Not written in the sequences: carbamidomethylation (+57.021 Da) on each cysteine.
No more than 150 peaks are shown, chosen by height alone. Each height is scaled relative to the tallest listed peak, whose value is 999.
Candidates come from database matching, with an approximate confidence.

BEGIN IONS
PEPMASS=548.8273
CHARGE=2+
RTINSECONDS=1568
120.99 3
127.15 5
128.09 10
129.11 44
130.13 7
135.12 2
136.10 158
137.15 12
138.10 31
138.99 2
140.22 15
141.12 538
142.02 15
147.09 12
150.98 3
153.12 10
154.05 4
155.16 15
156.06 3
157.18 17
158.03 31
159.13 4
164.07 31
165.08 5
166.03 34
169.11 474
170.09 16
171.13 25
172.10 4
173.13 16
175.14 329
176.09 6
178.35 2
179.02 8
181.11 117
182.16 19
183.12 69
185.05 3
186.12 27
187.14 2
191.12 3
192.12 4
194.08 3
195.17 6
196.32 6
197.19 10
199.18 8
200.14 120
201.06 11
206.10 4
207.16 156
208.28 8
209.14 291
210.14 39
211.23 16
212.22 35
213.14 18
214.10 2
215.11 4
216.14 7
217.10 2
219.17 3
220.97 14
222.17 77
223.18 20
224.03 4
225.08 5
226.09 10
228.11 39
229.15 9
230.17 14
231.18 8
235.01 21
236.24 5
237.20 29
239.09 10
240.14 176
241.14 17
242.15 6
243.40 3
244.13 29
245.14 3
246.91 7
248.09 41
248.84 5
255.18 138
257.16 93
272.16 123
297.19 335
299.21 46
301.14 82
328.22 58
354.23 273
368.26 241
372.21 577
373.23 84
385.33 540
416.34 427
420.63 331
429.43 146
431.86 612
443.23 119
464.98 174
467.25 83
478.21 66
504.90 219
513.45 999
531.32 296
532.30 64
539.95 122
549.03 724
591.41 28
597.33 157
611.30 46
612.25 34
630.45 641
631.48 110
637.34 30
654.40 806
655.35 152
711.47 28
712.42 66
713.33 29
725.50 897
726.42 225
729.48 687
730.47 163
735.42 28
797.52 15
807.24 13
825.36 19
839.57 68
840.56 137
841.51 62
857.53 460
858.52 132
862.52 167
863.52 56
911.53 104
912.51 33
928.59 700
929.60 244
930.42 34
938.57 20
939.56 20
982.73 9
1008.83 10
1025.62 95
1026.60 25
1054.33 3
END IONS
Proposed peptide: APAQVVDKIR
Assignment confidence: 99%
Alternatives: none
Elemental formula: C48H85N15O14
Explained intensity: 47%
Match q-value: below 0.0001
Measured neutral mass: 1095.640 Da
Marked peaks:
- 141.12: a2
- 158.03: y1-NH3
- 169.11: b2
- 175.14: y1
- 212.22: a3
- 222.17: b3-H2O
- 240.14: b3
- 368.26: b4
- 416.34: y3
- 429.43: y7++
- 464.98: y8++
- 467.25: b5
- 513.45: y9++
- 531.32: y4
- 532.30: y4 13C
- 539.95: prec-H2O++
- 630.45: y5
- 631.48: y5 13C
- 711.47: y6-H2O
- 712.42: y6-NH3
- 713.33: y6-NH3 13C
- 729.48: y6
- 730.47: y6 13C
- 839.57: y7-H2O
- 840.56: y7-NH3
- 841.51: y7-NH3 13C
- 857.53: y7
- 858.52: y7 13C
- 911.53: y8-NH3
- 912.51: y8-NH3 13C
- 928.59: y8
- 929.60: y8 13C
- 1025.62: y9
- 1026.60: y9 13C

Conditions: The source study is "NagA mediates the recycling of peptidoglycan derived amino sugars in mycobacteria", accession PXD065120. Sample organism: Mycolicibacterium smegmatis. The sample: material: whole cells; medium: Middlebrook 7H9; time: mid-exponential phase (OD600 0.8); genotype: wild type. The peptides result from digestion with trypsin. Note that the instrument was Orbitrap Fusion. Fragments were measured at unit resolution, so match them within 0.5 m/z.